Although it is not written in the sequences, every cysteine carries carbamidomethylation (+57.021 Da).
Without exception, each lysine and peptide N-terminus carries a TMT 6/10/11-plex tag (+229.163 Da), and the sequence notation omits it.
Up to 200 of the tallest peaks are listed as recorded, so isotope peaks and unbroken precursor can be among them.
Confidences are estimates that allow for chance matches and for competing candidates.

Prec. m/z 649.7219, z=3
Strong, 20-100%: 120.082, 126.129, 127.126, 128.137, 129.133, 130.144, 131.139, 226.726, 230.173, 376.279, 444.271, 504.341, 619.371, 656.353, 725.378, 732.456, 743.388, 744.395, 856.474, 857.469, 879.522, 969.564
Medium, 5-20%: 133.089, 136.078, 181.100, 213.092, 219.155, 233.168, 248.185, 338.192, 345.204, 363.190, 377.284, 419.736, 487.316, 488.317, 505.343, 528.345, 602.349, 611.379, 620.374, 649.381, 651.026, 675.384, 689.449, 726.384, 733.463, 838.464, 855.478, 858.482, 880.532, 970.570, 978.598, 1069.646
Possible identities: {"DVPDSLLVFLDQK": 0.99}
PTMs: only the fixed ones; Mass error: +15.8 ppm; Bond coverage: 11 of 12; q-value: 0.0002; Neutral mass: 1946.144 Da
Annotated peaks:
  120.08 imm F
  126.13 reporter ion
  127.13 reporter ion
  128.14 reporter ion
  129.13 reporter ion
  130.14 reporter ion
  131.14 reporter ion
  213.09 int(PD)
  230.17 tag ion
  345.20 b1
  376.28 y1
  377.28 y1 M+1
  444.27 b2
  487.32 y2-NH3
  488.32 y2-NH3 M+1
  504.34 y2
  505.34 y2 M+1
  602.35 y3-NH3
  619.37 y3
  620.37 y3 M+1
  656.35 b4
  725.38 b5-H2O
  726.38 b5-H2O M+1
  732.46 y4
  733.46 y4 M+1
  743.39 b5
  744.40 b5 M+1
  838.46 b6-H2O
  856.47 b6
  857.47 b6 M+1
  858.48 b6 M+2
  879.52 y5
  880.53 y5 M+1
  969.56 b7
  970.57 b7 M+1
  978.60 y6

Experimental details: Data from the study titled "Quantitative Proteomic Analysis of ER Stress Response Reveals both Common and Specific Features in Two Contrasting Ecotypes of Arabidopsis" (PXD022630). The sample was obtained from Arabidopsis thaliana. Whole 9-day-old seedlings treated 12 h with 5 µg/mL tunicamycin or untreated; urea lysis, TCA precipitation, trypsin digestion, TMT labelling, high-pH reverse-phase fractionation, nanoLC-MS/MS on Q Exactive Plus. Conditions of this sample: material: whole seedlings. Proteolytic enzyme: trypsin. The spectra were recorded with HCD fragmentation.